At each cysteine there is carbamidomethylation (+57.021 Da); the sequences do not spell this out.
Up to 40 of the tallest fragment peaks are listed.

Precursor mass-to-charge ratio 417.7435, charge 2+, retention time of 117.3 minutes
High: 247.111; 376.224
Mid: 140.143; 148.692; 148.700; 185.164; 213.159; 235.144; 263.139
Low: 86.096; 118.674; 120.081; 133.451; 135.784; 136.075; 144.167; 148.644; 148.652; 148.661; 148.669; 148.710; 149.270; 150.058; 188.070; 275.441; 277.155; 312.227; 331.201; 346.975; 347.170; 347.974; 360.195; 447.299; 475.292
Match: VIYVLPM, very likely
PTMs: none; Elemental formula: C41H67N7O9S; Monoisotopic mass: 833.4721 Da; Precursor error: +0.4 ppm; Share of listed intensity explained: 70%; Cleavages seen: 5 of 6; Species: Homo sapiens; Neutral mass: 833.472 Da
Peak labels: 86.096 immonium L/I, 136.075 immonium Y, 150.058 y1, 185.164 a2, 213.159 b2, 235.144 internal-YV-CO, 247.111 y2, 263.139 internal-YV, 277.155 internal-IY, 360.195 y3, 376.224 b3, 447.299 a4, 475.292 b4

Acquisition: The sample analysed here came from Homo sapiens. The sample: strain: HEK293T; material: cells; genotype: overexpression of FLAG-tagged LARS; extract: anti-FLAG affinity purification, in-gel digest of LARS band. The digest was prepared with trypsin. Which instrument? Orbitrap Eclipse.